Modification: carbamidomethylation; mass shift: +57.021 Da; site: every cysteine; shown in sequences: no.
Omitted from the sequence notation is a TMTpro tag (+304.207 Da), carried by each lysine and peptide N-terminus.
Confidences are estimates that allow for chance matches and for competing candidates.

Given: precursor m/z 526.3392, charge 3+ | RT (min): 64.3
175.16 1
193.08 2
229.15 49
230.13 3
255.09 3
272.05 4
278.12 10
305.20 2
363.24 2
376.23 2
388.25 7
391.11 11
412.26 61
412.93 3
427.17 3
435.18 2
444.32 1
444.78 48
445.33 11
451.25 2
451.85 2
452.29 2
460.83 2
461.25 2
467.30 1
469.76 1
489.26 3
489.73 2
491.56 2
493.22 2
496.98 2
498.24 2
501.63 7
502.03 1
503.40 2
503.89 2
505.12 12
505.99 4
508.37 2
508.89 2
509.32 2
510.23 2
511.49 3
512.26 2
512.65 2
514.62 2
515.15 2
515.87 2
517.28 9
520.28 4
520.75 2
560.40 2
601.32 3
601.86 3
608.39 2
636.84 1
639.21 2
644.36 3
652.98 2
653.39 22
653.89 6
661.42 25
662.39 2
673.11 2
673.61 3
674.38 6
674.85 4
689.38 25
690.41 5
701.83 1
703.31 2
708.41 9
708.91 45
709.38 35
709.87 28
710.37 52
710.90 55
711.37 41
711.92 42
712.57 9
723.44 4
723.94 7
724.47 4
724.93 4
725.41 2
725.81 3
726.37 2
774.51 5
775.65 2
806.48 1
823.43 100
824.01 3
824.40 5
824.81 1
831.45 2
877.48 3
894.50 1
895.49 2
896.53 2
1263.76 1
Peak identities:
272.05	y2
388.25	y4^2
444.78	y5^2
489.26	b2
560.40	b3
601.32	y8^2
653.39	b7^2
661.42	a4
689.38	b4
690.41	b4 iso1
Possible peptides:
* ALAELAKPR (0.90)
Mods: only the fixed ones | Calculated monoisotopic mass: 1575.9958 Da | Mass error: +0.0 ppm | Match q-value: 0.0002 | Measured neutral mass: 1575.996 Da

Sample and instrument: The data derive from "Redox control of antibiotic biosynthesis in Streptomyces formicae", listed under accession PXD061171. Sampled organism(s): Streptomyces formicae. Recorded for this sample: material: whole-cell biomass; medium: SFM agar; time: 5 days growth. Protease used: trypsin. Recorded with CID fragmentation (instrument: Orbitrap Eclipse). The fragment scans are low resolution (about ±0.5 m/z).